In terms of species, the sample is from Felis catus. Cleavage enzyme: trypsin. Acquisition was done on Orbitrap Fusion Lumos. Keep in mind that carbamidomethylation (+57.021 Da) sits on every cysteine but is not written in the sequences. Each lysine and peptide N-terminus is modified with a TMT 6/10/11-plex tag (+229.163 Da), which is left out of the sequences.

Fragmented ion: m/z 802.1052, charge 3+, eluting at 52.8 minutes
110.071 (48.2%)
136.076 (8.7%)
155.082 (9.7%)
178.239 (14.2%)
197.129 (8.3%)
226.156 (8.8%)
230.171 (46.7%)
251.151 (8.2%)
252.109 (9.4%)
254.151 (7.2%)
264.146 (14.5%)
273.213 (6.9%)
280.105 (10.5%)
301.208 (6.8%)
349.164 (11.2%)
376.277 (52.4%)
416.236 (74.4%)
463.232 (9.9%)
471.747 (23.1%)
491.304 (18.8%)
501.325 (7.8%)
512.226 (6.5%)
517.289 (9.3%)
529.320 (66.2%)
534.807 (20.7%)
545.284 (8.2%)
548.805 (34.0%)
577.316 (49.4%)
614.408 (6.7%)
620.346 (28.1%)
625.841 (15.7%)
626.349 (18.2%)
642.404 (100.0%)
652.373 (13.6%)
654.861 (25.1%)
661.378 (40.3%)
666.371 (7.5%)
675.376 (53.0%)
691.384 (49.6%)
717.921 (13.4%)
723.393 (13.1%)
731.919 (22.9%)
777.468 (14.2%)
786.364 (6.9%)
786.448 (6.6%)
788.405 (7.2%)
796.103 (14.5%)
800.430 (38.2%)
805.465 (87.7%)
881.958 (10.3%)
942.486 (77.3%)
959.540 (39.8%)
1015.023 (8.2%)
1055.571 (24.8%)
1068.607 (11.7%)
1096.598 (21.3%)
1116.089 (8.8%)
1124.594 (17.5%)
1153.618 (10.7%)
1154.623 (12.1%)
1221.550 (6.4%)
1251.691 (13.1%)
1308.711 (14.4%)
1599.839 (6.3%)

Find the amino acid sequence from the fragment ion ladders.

From precursor m/z 802.1052 and charge 3+, the neutral mass comes to 2403.294 Da.

y ions in order from the C-terminus, measured from water plus a proton (19.018):
y1 376.277: +357.259 = K(+229.16)
y2 491.304: +115.027 = D
y3 620.346: +129.042 = E
y4 691.384: +71.038 = A
y6 942.486: +251.102 = a gap that could be H + N
y7 1055.571: +113.085 = L/I
y9 1251.691: +196.120 = a gap that could be P + V
y10 1308.711: +57.020 = G
y ion 1599.839: +291.128 = a gap that could be Q + Y
The whole peptide (MH+) lies 804.46 above the last y ion, matching a stretch that the mass alone does not identify

From a start of one proton (1.007), the b ions read from the N-terminal end:
b1 301.208: +300.201 = A with the terminal +229.16
b2 416.236: +115.028 = D
b3 529.320: +113.084 = L/I
b4 642.404: +113.084 = L/I
b5 805.465: +163.061 = Y
b7 959.540: +154.075 = a gap that could be G + P
b8 1096.598: +137.058 = H
b9 1153.618: +57.020 = G

What the steps support is ADLLY[154.075]HG[196.120]L[251.102]AEDK; they leave the rest open. Mass does not tell L from I, so L stands for either.

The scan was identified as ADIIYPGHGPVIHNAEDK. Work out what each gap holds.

154.075: PG, 154.074 by calculation
196.120: PV, 196.121 by calculation
251.102: HN, 251.102 by calculation
Total: 2403.295 Da calculated, 2403.294 Da from the precursor.

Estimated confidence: secure
Peaks accounted for:
* 110.071 = H immonium
* 136.076 = Y immonium
* 155.082 = int. PG
* 197.129 = int. PV
* 230.171 = whole tag
* 251.151 = int. IH
* 252.109 = int. HN
* 254.151 = int. GPV
* 273.213 = a1
* 301.208 = b1
* 349.164 = int. PGHG
* 376.277 = y1
* 416.236 = b2
* 463.232 = y6-NH3++
* 471.747 = y6++
* 491.304 = y2
* 501.325 = a3
* 529.320 = b3
* 545.284 = int. PGHGPV
* 548.805 = b8++
* 577.316 = b9++
* 614.408 = a4
* 620.346 = y3
* 625.841 = b10++
* 626.349 = y9++
* 642.404 = b4
* 654.861 = y10++
* 666.371 = b11-H2O++
* 675.376 = b11++
* 691.384 = y4
* 723.393 = y11++
* 731.919 = b12++
* 777.468 = a5
* 788.405 = y5-NH3
* 796.103 = precursor-H2O+++
* 805.465 = b5
* 881.958 = y14++
* 942.486 = y6
* 959.540 = b7
* 1015.023 = b17++
* 1055.571 = y7
* 1068.607 = a8
* 1096.598 = b8
* 1153.618 = b9
* 1154.623 = b9 13C
* 1251.691 = y9
* 1308.711 = y10
* 1599.839 = y13